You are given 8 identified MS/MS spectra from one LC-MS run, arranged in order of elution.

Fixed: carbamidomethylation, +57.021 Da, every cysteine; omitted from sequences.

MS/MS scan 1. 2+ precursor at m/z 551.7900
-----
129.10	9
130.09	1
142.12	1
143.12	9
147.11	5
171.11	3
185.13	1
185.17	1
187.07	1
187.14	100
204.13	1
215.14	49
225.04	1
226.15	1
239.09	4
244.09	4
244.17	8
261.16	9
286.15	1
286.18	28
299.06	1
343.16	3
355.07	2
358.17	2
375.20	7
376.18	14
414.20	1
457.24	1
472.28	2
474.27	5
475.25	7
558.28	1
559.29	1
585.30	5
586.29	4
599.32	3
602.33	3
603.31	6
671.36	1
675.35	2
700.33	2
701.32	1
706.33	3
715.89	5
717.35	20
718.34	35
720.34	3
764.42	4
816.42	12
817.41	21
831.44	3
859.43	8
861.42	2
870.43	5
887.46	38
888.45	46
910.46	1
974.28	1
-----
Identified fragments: 147.11 [y_1 +K], 204.13 [y_2 +G], 261.16 [y_3 +G], 376.18 [y_4 +N[Deamidated]], 475.25 [y_5 +V], 603.31 [y_6 +Q], 718.34 [y_7 +D], 817.41 [y_8 +V], 888.45 [y_9 +A], 215.14 [b_2 +TL], 286.18 [b_3 +A], 129.10 [y_1-H2O], 130.09 [y_1-NH3], 358.17 [y_4-H2O], 586.29 [y_6-NH3], 700.33 [y_7-H2O], 701.32 [y_7-NH3], 870.43 [y_9-H2O], 187.14 [a_2], 143.12 [int AV-CO], 171.11 [int AV], 185.13 [int LA], 244.09 [int DQ], 343.16 [int VDQ], 414.20 [int AVDQ]
Best match: TLAVDQVN[Deamidated]GGK (prob. 0.85); or TLAVDQ[Deamidated]VNGGK (prob. 0.10)
The doubt is over which residue is modified.
Mods: deamidation on N8 | Formula: C46H79N13O18 | Theoretical neutral mass: 1101.5666 Da | Bonds covered: 9 of 10 | Taxon: Homo sapiens | Observed mass: 1101.565 Da | Residues whose order the peaks leave open: T1-L2

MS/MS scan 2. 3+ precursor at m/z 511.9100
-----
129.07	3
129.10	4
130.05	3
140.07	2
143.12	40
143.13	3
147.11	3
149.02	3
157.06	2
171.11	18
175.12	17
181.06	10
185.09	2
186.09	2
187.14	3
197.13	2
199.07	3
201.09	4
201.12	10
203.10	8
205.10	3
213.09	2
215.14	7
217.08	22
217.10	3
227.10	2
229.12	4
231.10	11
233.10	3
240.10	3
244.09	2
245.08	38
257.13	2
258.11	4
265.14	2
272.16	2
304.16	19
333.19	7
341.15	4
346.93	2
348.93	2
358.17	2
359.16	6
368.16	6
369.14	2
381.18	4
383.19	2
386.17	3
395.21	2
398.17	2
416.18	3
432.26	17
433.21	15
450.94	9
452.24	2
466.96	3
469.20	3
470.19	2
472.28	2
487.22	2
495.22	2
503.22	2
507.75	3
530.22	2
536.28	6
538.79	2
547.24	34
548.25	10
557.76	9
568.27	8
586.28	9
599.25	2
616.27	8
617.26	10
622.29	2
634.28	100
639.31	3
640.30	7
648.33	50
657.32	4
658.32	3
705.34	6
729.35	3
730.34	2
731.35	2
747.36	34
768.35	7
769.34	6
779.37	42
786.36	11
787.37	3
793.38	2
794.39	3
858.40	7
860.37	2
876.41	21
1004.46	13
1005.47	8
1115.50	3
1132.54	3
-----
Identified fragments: 175.12 [y_1 +R], 304.16 [y_2 +E], 433.21 [y_3 +E], 217.10 [y_3^2+], 547.24 [y_4 +N], 634.28 [y_5 +S], 747.36 [y_6 +L], 876.41 [y_7 +E], 1004.46 [y_9 +GA], 731.35 [y_13^2+], 171.11 [b_2 +AV], 272.16 [b_3 +T], 586.28 [b_6 +EQG], 657.32 [b_7 +A], 786.36 [b_8 +E], 416.18 [y_3-NH3], 530.22 [y_4-NH3], 616.27 [y_5-H2O], 617.26 [y_5-NH3], 729.35 [y_6-H2O], 730.34 [y_6-NH3], 858.40 [y_7-H2O], 1115.50 [y_10-NH3], 557.76 [y_10-H2O^2+], 383.19 [b_4-H2O], 568.27 [b_6-H2O], 639.31 [b_7-H2O], 640.30 [b_7-NH3], 768.35 [b_8-H2O], 769.34 [b_8-NH3], 143.12 [a_2], 129.07 [int GA], 186.09 [int QG], 201.09 [int AE], 201.12 [int VT], 203.10 [int TE-CO], 213.09 [int TE-H2O], 231.10 [int TE], 240.10 [int EQ-H2O], 244.09 [int NE], 257.13 [int QGA], 258.11 [int EQ], 341.15 [int TEQ-H2O], 359.16 [int TEQ], 386.17 [int EQGA]
Best match: AVTEQGAELSNEER as its M+1 isotope (prob. 0.90)
Mods: none | Formula: C61H101N19O27 | Theoretical neutral mass: 1531.7114 Da | Bonds covered: 12 of 13 | Taxon: Homo sapiens | Observed mass: 1532.708 Da (M+1 peak) | Residues whose order the peaks leave open: E4-Q5

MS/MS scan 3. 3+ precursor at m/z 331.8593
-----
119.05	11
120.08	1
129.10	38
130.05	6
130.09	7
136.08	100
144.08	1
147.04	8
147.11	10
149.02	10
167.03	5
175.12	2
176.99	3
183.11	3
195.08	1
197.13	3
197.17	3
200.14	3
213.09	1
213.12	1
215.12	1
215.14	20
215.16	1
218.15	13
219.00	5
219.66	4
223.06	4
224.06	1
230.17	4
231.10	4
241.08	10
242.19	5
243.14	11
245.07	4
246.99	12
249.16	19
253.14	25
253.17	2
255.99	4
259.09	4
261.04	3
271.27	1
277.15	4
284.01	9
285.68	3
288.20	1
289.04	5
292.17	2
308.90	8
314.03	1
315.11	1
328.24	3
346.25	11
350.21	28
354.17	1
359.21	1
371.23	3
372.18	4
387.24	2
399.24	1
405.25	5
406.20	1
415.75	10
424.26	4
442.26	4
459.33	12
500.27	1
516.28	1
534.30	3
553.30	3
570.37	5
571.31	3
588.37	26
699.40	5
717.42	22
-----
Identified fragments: 147.11 [y_1 +K], 218.15 [y_2 +A], 346.25 [y_3 +K], 459.33 [y_4 +L], 230.17 [y_4^2+], 588.37 [y_5 +E], 717.42 [y_6 +E], 359.21 [y_6^2+], 415.75 [y_7^2+ +L], 277.15 [b_2 +YL], 406.20 [b_3 +E], 129.10 [y_1-H2O], 130.09 [y_1-NH3], 200.14 [y_2-H2O], 328.24 [y_3-H2O], 285.68 [y_5-H2O^2+], 699.40 [y_6-H2O], 350.21 [y_6-H2O^2+], 249.16 [a_2], 215.14 [int LE-CO], 231.10 [int EE-CO], 241.08 [int EE-H2O], 242.19 [int LK], 243.14 [int LE], 259.09 [int EE], 354.17 [int LEE-H2O], 371.23 [int ELK], 372.18 [int LEE], 442.26 [int ELKA], 500.27 [int EELK], 136.08 [immonium Y]
Best match: YLEELKAK (prob. 0.99)
Mods: none | Formula: C46H76N10O14 | Theoretical neutral mass: 992.5542 Da | Bonds covered: 7 of 7 | Taxon: Homo sapiens | Observed mass: 992.556 Da | Residues whose order the peaks leave open: none

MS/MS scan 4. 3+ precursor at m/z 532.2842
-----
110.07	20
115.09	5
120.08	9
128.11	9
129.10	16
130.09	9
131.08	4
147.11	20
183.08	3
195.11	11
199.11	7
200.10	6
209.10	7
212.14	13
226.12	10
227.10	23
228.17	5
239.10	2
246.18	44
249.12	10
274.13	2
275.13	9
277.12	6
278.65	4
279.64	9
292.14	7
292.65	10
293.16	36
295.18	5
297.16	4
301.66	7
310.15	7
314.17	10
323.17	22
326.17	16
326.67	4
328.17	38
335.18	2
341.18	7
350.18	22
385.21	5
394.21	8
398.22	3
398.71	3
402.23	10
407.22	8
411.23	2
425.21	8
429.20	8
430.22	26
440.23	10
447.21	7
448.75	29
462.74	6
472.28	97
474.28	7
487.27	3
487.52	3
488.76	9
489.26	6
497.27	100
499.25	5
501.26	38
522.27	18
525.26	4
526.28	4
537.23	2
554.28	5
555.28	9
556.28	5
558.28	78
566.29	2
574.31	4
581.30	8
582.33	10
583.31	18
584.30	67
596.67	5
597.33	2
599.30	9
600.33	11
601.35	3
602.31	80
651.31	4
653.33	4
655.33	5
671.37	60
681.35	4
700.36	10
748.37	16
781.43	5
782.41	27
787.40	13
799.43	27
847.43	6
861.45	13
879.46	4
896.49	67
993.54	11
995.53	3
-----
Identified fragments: 147.11 [y_1 +K], 246.18 [y_2 +V], 472.28 [y_4 +PE], 600.33 [y_5 +Q], 671.37 [y_6 +A], 799.43 [y_7 +Q], 896.49 [y_8 +P], 448.75 [y_8^2+], 993.54 [y_9 +P], 497.27 [y_9^2+], 583.31 [y_11^2+ +AT], 293.16 [b_2 +[Acetyl]-IH], 430.22 [b_3 +H], 501.26 [b_4 +A], 602.31 [b_5 +T], 301.66 [b_5^2+], 350.18 [b_6^2+ +P], 398.71 [b_7^2+ +P], 462.74 [b_8^2+ +Q], 129.10 [y_1-H2O], 130.09 [y_1-NH3], 228.17 [y_2-H2O], 582.33 [y_5-H2O], 781.43 [y_7-H2O], 782.41 [y_7-NH3], 879.46 [y_8-NH3], 440.23 [y_8-NH3^2+], 488.76 [y_9-NH3^2+], 574.31 [y_11-H2O^2+], 584.30 [b_5-H2O], 292.65 [b_5-H2O^2+], 681.35 [b_6-H2O], 341.18 [b_6-H2O^2+], 128.11 [a_1], 402.23 [a_3], 526.28 [precursor-H2O^3+], 195.11 [int PP], 199.11 [int TP], 200.10 [int QA], 209.10 [int HA], 226.12 [int PQ], 227.10 [int PE], 275.13 [int HH], 292.14 [int HAT-H2O], 297.16 [int PQA], 310.15 [int HAT], 323.17 [int PPQ], 326.17 [int PEV], 425.21 [int PQAQ], 447.21 [int HHAT], 522.27 [int PPQAQ], 651.31 [int PQAQPE], 110.07 [immonium H]
Best match: [Acetyl]-IHHATPPQAQPEVK (prob. 0.99)
Mods: acetylation on the N-terminus | Formula: C71H111N21O21 | Theoretical neutral mass: 1593.8263 Da | Bonds covered: 11 of 13 | Taxon: Homo sapiens | Observed mass: 1593.831 Da | Residues whose order the peaks leave open: I1-H2, P11-E12

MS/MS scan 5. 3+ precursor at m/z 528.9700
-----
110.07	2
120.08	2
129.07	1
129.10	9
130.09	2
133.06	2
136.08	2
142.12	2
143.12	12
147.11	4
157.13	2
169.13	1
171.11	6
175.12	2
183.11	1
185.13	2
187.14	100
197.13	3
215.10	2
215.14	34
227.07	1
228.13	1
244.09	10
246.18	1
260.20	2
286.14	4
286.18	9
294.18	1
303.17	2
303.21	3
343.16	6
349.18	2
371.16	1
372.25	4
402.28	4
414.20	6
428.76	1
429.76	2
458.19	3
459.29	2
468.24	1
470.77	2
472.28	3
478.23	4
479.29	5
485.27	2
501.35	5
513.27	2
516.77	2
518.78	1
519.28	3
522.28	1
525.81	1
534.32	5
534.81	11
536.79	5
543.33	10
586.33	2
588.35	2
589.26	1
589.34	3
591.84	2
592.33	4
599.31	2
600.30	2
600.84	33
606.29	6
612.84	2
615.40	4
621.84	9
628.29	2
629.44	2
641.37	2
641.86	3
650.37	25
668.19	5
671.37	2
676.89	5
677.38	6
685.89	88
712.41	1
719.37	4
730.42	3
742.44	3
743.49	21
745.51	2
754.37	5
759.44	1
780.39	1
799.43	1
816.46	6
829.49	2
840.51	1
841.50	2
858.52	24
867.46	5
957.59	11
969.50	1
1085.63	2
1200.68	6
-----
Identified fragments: 147.11 [y_1 +K], 303.21 [y_2 +R], 402.28 [y_3 +V], 501.35 [y_4 +V], 629.44 [y_5 +K], 743.49 [y_7 +GG], 372.25 [y_7^2+], 858.52 [y_8 +N[Deamidated]], 429.76 [y_8^2+], 957.59 [y_9 +V], 479.29 [y_9^2+], 1085.63 [y_10 +Q], 543.33 [y_10^2+], 1200.68 [y_11 +D], 600.84 [y_11^2+], 650.37 [y_12^2+ +V], 685.89 [y_13^2+ +A], 742.44 [y_14^2+ +L], 215.14 [b_2 +TL], 286.18 [b_3 +A], 641.86 [b_13^2+], 129.10 [y_1-H2O], 130.09 [y_1-NH3], 841.50 [y_8-NH3], 534.81 [y_10-NH3^2+], 591.84 [y_11-H2O^2+], 641.37 [y_12-H2O^2+], 676.89 [y_13-H2O^2+], 677.38 [y_13-NH3^2+], 197.13 [b_2-H2O], 187.14 [a_2], 143.12 [int AV-CO], 157.13 [int LA-CO], 171.11 [int AV], 185.13 [int LA], 215.10 [int VD], 228.13 [int QV], 244.09 [int DQ], 286.14 [int AVD], 343.16 [int VDQ], 414.20 [int AVDQ], 458.19 [int DQVN[Deamidated]]
Best match: TLAVDQVN[Deamidated]GGKVVRK (prob. 0.90)
Mods: deamidation on N8 | Formula: C68H121N21O22 | Theoretical neutral mass: 1583.8995 Da | Bonds covered: 13 of 14 | Taxon: Homo sapiens | Observed mass: 1583.888 Da | Residues whose order the peaks leave open: none

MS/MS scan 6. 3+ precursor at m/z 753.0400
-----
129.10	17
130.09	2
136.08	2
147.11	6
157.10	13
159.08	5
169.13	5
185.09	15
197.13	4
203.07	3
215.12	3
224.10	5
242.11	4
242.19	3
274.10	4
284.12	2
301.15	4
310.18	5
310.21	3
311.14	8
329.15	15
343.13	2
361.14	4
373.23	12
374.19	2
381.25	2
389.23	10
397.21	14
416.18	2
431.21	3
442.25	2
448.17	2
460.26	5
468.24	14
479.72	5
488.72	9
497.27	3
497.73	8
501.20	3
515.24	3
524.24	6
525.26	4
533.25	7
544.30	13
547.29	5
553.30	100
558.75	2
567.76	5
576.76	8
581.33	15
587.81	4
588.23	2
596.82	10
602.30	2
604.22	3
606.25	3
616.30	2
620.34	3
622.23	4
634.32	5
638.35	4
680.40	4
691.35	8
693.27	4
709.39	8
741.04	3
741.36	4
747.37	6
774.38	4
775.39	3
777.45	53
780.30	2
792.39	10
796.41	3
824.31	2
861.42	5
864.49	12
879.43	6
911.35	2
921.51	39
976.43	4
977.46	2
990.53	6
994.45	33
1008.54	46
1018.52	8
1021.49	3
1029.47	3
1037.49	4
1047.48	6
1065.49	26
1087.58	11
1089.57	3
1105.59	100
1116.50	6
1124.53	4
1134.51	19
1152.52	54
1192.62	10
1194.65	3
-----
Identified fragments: 147.11 [y_1 +K], 310.18 [y_2 +Y], 397.21 [y_3 +S], 468.24 [y_4 +A], 581.33 [y_5 +L], 680.40 [y_6 +V], 777.45 [y_7 +P], 389.23 [y_7^2+], 864.49 [y_8 +S], 921.51 [y_9 +G], 1008.54 [y_10 +S], 1105.59 [y_11 +P], 553.30 [y_11^2+], 1192.62 [y_12 +S], 596.82 [y_12^2+], 242.19 [b_2 +KL], 373.23 [b_3 +M], 460.26 [b_4 +S], 547.29 [b_5 +S], 634.32 [b_6 +S], 691.35 [b_7 +G], 792.39 [b_8 +T], 879.43 [b_9 +S], 994.45 [b_10 +D], 497.73 [b_10^2+], 1065.49 [b_11 +A], 533.25 [b_11^2+], 1152.52 [b_12 +S], 576.76 [b_12^2+], 129.10 [y_1-H2O], 130.09 [y_1-NH3], 990.53 [y_10-H2O], 1087.58 [y_11-H2O], 544.30 [y_11-H2O^2+], 587.81 [y_12-H2O^2+], 442.25 [b_4-H2O], 774.38 [b_8-H2O], 861.42 [b_9-H2O], 431.21 [b_9-H2O^2+], 488.72 [b_10-H2O^2+], 1047.48 [b_11-H2O], 524.24 [b_11-H2O^2+], 1134.51 [b_12-H2O], 567.76 [b_12-H2O^2+], 1124.53 [a_12], 747.37 [precursor-NH3^3+], 157.10 [int SP-CO], 159.08 [int GT], 169.13 [int PV-CO], 185.09 [int SP], 197.13 [int PV], 203.07 [int SD], 224.10 [int PSG-H2O], 242.11 [int PSG], 274.10 [int SDA], 310.21 [int PVL], 329.15 [int SPSG], 361.14 [int GTSD], 381.25 [int PVLA], 136.08 [immonium Y]
Best match: KLMSSSGTSDASPSGSPVLASYK (prob. 0.99)
Mods: none | Formula: C95H157N25O36S | Theoretical neutral mass: 2256.0944 Da | Bonds covered: 21 of 22 | Taxon: Homo sapiens | Observed mass: 2256.098 Da | Residues whose order the peaks leave open: K1-L2

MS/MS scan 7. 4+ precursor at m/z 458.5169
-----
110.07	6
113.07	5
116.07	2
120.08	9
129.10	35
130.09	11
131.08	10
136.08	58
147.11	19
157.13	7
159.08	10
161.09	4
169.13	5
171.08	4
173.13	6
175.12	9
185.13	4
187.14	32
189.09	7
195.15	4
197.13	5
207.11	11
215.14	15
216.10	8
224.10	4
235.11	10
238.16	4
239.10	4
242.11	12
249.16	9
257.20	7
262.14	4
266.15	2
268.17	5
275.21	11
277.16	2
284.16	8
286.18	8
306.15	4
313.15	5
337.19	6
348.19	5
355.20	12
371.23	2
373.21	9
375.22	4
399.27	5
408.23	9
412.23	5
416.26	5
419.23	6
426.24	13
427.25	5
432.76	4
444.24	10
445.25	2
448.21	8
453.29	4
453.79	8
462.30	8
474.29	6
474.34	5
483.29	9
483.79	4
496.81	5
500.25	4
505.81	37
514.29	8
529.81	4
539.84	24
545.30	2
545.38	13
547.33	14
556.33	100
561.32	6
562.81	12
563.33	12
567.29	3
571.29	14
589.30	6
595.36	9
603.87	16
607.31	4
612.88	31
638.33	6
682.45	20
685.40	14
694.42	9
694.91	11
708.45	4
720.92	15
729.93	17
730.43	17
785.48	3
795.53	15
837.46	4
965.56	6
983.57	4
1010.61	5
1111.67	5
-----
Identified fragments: 147.11 [y_1 +K], 275.21 [y_2 +K], 474.34 [y_4 +AK], 545.38 [y_5 +A], 682.45 [y_6 +H], 795.53 [y_7 +L], 462.30 [y_8^2+ +Q], 1010.61 [y_9 +S], 505.81 [y_9^2+], 1111.67 [y_10 +T], 556.33 [y_10^2+], 371.23 [y_10^3+], 612.88 [y_11^2+ +L], 694.42 [y_12^2+ +Y], 729.93 [y_13^2+ +A], 159.08 [b_2 +AS], 373.21 [b_4 +TI], 444.24 [b_5 +A], 607.31 [b_6 +Y], 129.10 [y_1-H2O], 130.09 [y_1-NH3], 257.20 [y_2-H2O], 453.79 [y_8-NH3^2+], 496.81 [y_9-H2O^2+], 547.33 [y_10-H2O^2+], 603.87 [y_11-H2O^2+], 685.40 [y_12-H2O^2+], 720.92 [y_13-H2O^2+], 242.11 [b_3-H2O], 355.20 [b_4-H2O], 426.24 [b_5-H2O], 589.30 [b_6-H2O], 131.08 [a_2], 416.26 [a_5], 157.13 [int IA-CO], 161.09 [int ST-CO], 171.08 [int ST-H2O], 185.13 [int IA], 187.14 [int TI-CO], 189.09 [int ST], 197.13 [int TI-H2O], 207.11 [int AY-CO], 215.14 [int TI], 216.10 [int SQ], 235.11 [int AY], 249.16 [int YL-CO], 268.17 [int TIA-H2O], 277.16 [int YL], 286.18 [int TIA], 348.19 [int IAY], 399.27 [int AAKK], 110.07 [immonium H], 136.08 [immonium Y], 730.43 [y_13^2+ M+1]
Best match: ASTIAYLTSQLHAAKKK (prob. 0.99)
Mods: none | Formula: C82H139N23O24 | Theoretical neutral mass: 1830.0363 Da | Bonds covered: 13 of 16 | Taxon: Homo sapiens | Observed mass: 1830.038 Da | Residues whose order the peaks leave open: A1-S2, T3-I4, A14-K15

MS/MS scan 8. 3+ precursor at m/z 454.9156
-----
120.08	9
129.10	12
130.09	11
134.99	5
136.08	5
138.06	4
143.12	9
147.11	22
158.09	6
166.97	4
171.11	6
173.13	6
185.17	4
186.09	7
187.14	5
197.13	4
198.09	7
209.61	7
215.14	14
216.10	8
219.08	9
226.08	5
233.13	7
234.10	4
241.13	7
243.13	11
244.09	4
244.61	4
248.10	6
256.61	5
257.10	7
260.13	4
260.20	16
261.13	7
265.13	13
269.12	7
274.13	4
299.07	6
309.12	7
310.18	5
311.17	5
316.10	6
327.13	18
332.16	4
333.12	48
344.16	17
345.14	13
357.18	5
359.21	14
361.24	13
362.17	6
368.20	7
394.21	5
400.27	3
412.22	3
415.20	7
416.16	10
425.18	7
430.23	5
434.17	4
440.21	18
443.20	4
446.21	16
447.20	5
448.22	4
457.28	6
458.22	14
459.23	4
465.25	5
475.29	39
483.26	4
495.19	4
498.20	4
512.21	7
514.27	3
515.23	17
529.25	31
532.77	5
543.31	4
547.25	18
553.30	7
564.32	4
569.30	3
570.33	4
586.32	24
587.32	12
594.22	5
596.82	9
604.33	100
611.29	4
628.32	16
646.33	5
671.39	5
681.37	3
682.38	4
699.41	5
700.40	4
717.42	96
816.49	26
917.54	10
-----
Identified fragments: 147.11 [y_1 +K], 260.20 [y_2 +I], 361.24 [y_3 +T], 475.29 [y_4 +N], 604.33 [y_5 +E], 717.42 [y_6 +L], 359.21 [y_6^2+], 816.49 [y_7 +V], 917.54 [y_8 +T], 186.09 [b_2 +NA], 333.12 [b_3 +M[Oxidation]], 446.21 [b_4 +I], 547.25 [b_5 +T], 646.33 [b_6 +V], 129.10 [y_1-H2O], 130.09 [y_1-NH3], 457.28 [y_4-H2O], 586.32 [y_5-H2O], 699.41 [y_6-H2O], 269.12 [b_3-CH4SO], 316.10 [b_3-NH3], 483.26 [b_5-CH4SO], 529.25 [b_5-H2O], 628.32 [b_6-H2O], 158.09 [a_2], 187.14 [int IT-CO], 197.13 [int IT-H2O], 198.09 [int NT-H2O], 215.14 [int IT], 216.10 [int NT], 219.08 [int AM[Oxidation]], 226.08 [int EN-H2O], 233.13 [int M[Oxidation]I-CO], 243.13 [int LE], 244.09 [int EN], 261.13 [int M[Oxidation]I], 327.13 [int ENT-H2O], 332.16 [int AM[Oxidation]I], 344.16 [int M[Oxidation]IT-H2O], 345.14 [int ENT], 357.18 [int LEN], 362.17 [int M[Oxidation]IT]
Best match: NAM[Oxidation]ITVLENTIK (prob. 0.99)
Mods: oxidation on M3 | Formula: C58H103N15O20S | Theoretical neutral mass: 1361.7225 Da | Bonds covered: 10 of 11 | Taxon: Homo sapiens | Observed mass: 1361.725 Da | Residues whose order the peaks leave open: N1-A2

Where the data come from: Source organism: Homo sapiens. The protein sample was treated with trypsin for digestion. The experiment used HCD for fragmentation.